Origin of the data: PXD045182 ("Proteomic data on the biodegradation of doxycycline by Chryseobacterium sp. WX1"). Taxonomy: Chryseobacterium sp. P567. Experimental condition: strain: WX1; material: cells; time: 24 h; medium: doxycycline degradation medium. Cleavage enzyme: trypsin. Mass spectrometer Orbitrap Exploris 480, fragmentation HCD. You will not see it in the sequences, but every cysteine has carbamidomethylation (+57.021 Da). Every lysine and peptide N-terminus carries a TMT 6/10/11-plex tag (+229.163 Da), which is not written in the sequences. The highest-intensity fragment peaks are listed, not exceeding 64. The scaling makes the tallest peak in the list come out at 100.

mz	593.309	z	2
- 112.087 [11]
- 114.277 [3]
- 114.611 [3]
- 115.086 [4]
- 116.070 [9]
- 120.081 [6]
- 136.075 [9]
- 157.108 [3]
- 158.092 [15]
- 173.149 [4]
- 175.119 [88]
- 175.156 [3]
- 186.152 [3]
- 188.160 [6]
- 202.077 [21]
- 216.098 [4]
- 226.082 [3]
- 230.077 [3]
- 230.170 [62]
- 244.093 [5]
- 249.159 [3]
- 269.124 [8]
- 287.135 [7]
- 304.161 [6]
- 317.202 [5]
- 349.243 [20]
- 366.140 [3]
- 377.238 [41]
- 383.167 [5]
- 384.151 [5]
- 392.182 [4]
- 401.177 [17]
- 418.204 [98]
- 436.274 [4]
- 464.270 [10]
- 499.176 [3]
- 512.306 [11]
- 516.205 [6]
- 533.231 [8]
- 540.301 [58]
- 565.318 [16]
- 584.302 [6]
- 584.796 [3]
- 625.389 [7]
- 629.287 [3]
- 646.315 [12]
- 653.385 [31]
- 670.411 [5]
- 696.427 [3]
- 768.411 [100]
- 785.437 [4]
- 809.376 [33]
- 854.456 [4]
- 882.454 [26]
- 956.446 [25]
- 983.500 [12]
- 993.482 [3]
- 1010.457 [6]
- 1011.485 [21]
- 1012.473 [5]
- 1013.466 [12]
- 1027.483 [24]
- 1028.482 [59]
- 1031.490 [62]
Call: FYLDNER
Est. probability: 0.60
Also possible: FYIDNER, probability 0.35
Observed mass: 1184.603 Da
Peaks accounted for (top candidate): y1 at 175.119; y2 at 304.161; y3 at 418.204; y4 at 533.231; y5 at 646.315; y6 at 809.376; b1 at 377.238; b2 at 540.301; b3 at 653.385; b4 at 768.411; b5 at 882.454; y1-H2O at 157.108; y1-NH3 at 158.092; y2-NH3 at 287.135; y3-NH3 at 401.177; y4-NH3 at 516.205; y5-NH3 at 629.287; b6-H2O at 993.482; a1 at 349.243; a2 at 512.306; a3 at 625.389; a5 at 854.456; prec-H2O^2 at 584.302; prec-NH3^2 at 584.796; NE-CO internal at 216.098; NE-H2O internal at 226.082; DN internal at 230.077; NE internal at 244.093; YLD internal at 392.182; immonium R-NH3 at 112.087; immonium F at 120.081; immonium Y at 136.075; tag ion at 230.170